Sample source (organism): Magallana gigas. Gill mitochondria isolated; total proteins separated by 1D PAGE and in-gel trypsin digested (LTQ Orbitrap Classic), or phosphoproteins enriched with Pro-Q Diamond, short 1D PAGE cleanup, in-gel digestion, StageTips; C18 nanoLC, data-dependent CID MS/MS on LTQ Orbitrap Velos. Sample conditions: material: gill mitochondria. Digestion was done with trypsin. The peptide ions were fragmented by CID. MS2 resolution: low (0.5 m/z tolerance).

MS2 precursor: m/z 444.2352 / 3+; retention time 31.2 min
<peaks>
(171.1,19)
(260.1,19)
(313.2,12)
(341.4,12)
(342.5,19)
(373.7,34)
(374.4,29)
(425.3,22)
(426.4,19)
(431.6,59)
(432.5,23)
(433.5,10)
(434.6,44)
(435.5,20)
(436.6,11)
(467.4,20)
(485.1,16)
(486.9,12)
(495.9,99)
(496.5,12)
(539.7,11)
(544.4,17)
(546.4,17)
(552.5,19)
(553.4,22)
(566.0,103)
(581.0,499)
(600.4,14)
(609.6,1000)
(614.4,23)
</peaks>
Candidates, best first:
1) IGGLEDEVSKQR: fairly high
Modifications: none; Molecular formula: C55H95N17O21; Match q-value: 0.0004; Order not shown by the fragments: G3-L4, E5-D6, E7-R12
Assigned peaks: {"373.7": "y6²⁺", "495.9": "y8²⁺", "581.0": "y10²⁺", "609.6": "y11²⁺"}